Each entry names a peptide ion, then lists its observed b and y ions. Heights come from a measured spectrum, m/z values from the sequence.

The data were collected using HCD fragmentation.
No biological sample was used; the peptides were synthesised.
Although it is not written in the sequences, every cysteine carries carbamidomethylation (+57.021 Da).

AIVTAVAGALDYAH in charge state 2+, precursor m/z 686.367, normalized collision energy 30
156.077 390 (y1); 185.128 839 (b2); 227.114 280 (y2); 284.197 340 (b3); 385.245 230 (b4);
390.177 240 (y3); 456.282 380 (b5); 505.204 260 (y4); 555.350 130 (b6); 618.288 190 (y5);
626.387 60 (b7); 689.325 200 (y6); 746.347 919 (y7); 817.384 999 (y8); 916.452 659 (y9);
987.489 360 (y10); 1088.537 519 (y11); 1187.605 110 (y12)

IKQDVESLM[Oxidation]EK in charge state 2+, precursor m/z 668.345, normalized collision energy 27
147.113 60 (y1); 242.186 599 (b2); 276.155 60 (y2); 370.245 270 (b3); 423.191 120 (y3);
485.272 130 (b4); 536.275 50 (y4); 547.755 80 (y9^2); 584.340 110 (b5); 595.292 10 (b10^2);
611.803 979 (y10^2); 623.307 230 (y5); 713.383 60 (b6); 752.349 310 (y6); 800.415 30 (b7);
851.418 210 (y7); 913.499 40 (b8); 966.445 480 (y8); 1060.534 30 (b9); 1094.503 999 (y9);
1189.577 40 (b10); 1222.598 20 (y10)

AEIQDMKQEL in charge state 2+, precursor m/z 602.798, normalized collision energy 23
132.102 333 (y1); 201.087 999 (b2); 261.145 133 (y2); 314.171 400 (b3); 442.230 200 (b4);
446.216 133 (y7^2); 472.729 133 (b8^2); 502.758 799 (y8^2); 517.298 266 (y4); 537.250 599 (b9^2);
557.257 266 (b5); 567.279 67 (y9^2); 648.339 333 (y5); 688.297 333 (b6); 763.365 866 (y6);
816.392 133 (b7); 891.424 866 (y7); 944.451 400 (b8); 1004.508 599 (y8); 1073.493 533 (b9)

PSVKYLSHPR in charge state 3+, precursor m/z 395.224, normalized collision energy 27
175.119 310 (y1); 185.092 250 (b2); 205.119 140 (y3^2); 248.635 110 (y4^2); 272.172 949 (y2);
284.160 70 (b3); 288.163 40 (b5^2); 305.177 50 (y5^2); 344.705 90 (b6^2); 386.709 120 (y6^2);
388.221 30 (b7^2); 409.231 350 (y3); 412.255 80 (b4); 450.756 769 (y7^2); 456.751 110 (b8^2);
496.263 989 (y4); 500.290 260 (y8^2); 505.277 30 (b9^2); 543.806 999 (y9^2); 575.319 90 (b5);
609.347 609 (y5); 688.403 30 (b6); 772.410 909 (y6); 775.435 40 (b7); 900.505 200 (y7)

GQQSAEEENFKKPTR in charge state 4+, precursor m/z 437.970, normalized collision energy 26
175.119 24 (y1); 186.087 392 (b2); 187.113 36 (y3^2); 251.161 24 (y4^2); 276.167 36 (y2);
297.512 12 (y7^3); 314.146 48 (b3); 315.208 36 (y5^2); 340.526 24 (y8^3); 373.219 297 (y3);
383.540 24 (y9^3); 388.742 59 (y6^2); 401.178 71 (b4); 426.554 36 (y10^3); 445.764 214 (y7^2);
450.233 107 (y11^3); 472.215 36 (b5); 479.244 155 (y12^3); 510.285 488 (y8^2); 521.930 59 (y13^3);
574.807 999 (y9^2); 601.258 12 (b6); 629.409 71 (y5); 639.328 785 (y10^2); 674.846 274 (y11^2);
718.362 131 (y12^2); 776.478 24 (y6)

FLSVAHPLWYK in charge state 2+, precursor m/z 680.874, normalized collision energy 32
147.113 529 (y1); 261.160 619 (b2); 310.176 300 (y2); 348.192 270 (b3); 422.229 90 (y6^2);
457.748 60 (y7^2); 496.255 220 (y3); 550.798 360 (y9^2); 607.340 210 (y10^2); 609.340 80 (y4);
655.356 240 (b6); 706.392 999 (y5); 752.409 90 (b7); 843.451 350 (y6); 865.493 60 (b8);
914.488 380 (y7); 1013.557 150 (y8); 1051.572 70 (b9); 1100.589 989 (y9); 1214.636 100 (b10)

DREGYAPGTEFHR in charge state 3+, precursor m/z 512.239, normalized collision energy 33
175.119 250 (y1); 230.127 10 (y3^2); 272.135 20 (b2); 312.178 90 (y2); 345.172 80 (y5^2);
346.654 20 (b6^2); 401.178 20 (b3); 422.209 490 (y7^2); 458.199 150 (b4); 459.246 330 (y3);
588.289 260 (y4); 621.263 689 (b5); 689.337 260 (y5); 692.300 999 (b6); 710.342 20 (y12^2);
746.358 689 (y6); 843.411 480 (y7); 846.374 100 (b8); 947.422 20 (b9); 1076.464 20 (b10)

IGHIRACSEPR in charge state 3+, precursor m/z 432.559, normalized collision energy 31
171.113 20 (b2); 175.119 110 (y1); 272.172 769 (y2); 308.172 80 (b3); 438.211 110 (y7^2);
488.246 50 (y4); 494.753 519 (y8^2); 512.753 20 (b9^2); 563.283 200 (y9^2); 591.793 999 (y10^2);
648.277 30 (y5); 719.314 70 (y6)

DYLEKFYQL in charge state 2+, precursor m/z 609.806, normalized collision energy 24
132.102 505 (y1); 260.160 223 (y2); 279.098 858 (b2); 392.182 235 (b3); 521.224 106 (b4);
544.258 176 (b8^2); 698.387 317 (y5); 796.388 200 (b6); 827.430 764 (y6); 940.514 999 (y7);
959.451 458 (b7); 1087.510 376 (b8)

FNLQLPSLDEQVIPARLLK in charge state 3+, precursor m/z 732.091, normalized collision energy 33
147.113 40 (y1); 260.197 30 (y2); 262.119 829 (b2); 349.240 50 (y6^2); 373.281 20 (y3);
375.203 300 (b3); 405.782 20 (y7^2); 503.261 110 (b4); 529.382 30 (y4); 583.866 20 (y10^2);
600.419 30 (y5); 616.345 70 (b5); 641.380 20 (y11^2); 697.472 999 (y6); 697.922 40 (y12^2);
741.438 50 (y13^2); 789.964 869 (y14^2); 810.556 310 (y7); 846.506 280 (y15^2); 909.624 190 (y8);
967.078 50 (y17^2); 1024.581 20 (b18^2); 1037.683 110 (y9); 1166.726 100 (y10); 1281.753 100 (y11);
1394.837 20 (y12); 1481.869 30 (y13); 1578.921 90 (y14)

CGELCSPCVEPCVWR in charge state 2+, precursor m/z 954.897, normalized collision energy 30
175.119 60 (y1); 218.059 150 (b2); 347.102 579 (b3); 361.198 100 (y2); 460.186 180 (b4);
460.267 30 (y3); 601.776 70 (y9^2); 620.217 70 (b5); 645.292 20 (y10^2); 707.249 100 (b6);
717.350 549 (y5); 846.393 250 (y6); 945.461 110 (y7); 1105.492 90 (y8); 1192.443 20 (b10);
1202.545 999 (y9); 1289.577 539 (y10); 1449.607 360 (y11); 1562.691 40 (y12)

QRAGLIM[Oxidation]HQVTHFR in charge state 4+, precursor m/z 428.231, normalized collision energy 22
322.187 143 (y2); 394.214 143 (y6^2); 395.538 143 (y9^3); 413.226 285 (b4); 459.246 285 (y3);
462.744 856 (y7^2); 526.310 856 (b5); 536.261 999 (y8^2); 560.294 143 (y4); 592.803 285 (y9^2);
639.394 143 (b6)